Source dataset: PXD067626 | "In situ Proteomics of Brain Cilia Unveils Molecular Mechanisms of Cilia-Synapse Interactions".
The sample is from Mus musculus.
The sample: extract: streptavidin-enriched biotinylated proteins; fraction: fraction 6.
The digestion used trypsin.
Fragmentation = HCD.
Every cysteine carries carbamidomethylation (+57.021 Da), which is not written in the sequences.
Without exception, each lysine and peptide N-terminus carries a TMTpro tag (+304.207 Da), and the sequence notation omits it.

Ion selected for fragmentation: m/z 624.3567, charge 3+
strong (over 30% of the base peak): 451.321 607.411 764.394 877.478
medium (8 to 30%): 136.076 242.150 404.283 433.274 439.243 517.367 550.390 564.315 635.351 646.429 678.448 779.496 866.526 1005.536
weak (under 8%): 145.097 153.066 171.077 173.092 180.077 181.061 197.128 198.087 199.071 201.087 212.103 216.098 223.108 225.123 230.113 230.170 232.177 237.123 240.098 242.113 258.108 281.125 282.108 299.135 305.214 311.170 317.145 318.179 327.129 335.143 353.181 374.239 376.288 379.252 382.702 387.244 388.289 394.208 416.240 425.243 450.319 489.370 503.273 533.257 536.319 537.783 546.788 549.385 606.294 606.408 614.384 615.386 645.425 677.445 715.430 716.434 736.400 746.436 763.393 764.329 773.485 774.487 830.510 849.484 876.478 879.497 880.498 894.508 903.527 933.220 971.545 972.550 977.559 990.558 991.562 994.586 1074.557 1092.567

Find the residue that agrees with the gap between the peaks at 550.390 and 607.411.
The difference is 57.021, which corresponds to glycine (G), residue mass 57.021.

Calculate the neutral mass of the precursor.
1870.048 Da = 3 × (m/z − 1.00728).

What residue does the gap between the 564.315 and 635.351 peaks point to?
The interval measures 71.036 and matches alanine (A), residue mass 71.037.

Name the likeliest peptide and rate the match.
QMAEIQSTAGVK
Confidence: firm

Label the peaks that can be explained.
y1 at 451.321; y2 at 550.390; y3 at 607.411; y4 at 678.448; y5 at 779.496; y6 at 866.526; y7 at 994.586; b1 at 433.274; b2 at 564.315; b3 at 635.351; b4 at 764.394; b5 at 877.478; b6 at 1005.536; b7 at 1092.567; y7-NH3 at 977.559; b7-H2O at 1074.557; a2 at 536.319; a4 at 736.400; a5 at 849.484; TA-CO internal at 145.097; TA internal at 173.092; QS-H2O internal at 198.087; AE internal at 201.087; TAG-H2O internal at 212.103; QS internal at 216.098; TAG internal at 230.113; IQ internal at 242.150; QST-H2O internal at 299.135; QST internal at 317.145; intact tag at 305.214

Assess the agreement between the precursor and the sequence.
m/z (calc) = 624.3566; error = +0.2 ppm.

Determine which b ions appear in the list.
b1, b2, b3, b4, b5, b6 and b7.

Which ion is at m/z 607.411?
The peak at m/z 607.411 is y3: the last 3 residues (GVK), charge 1+.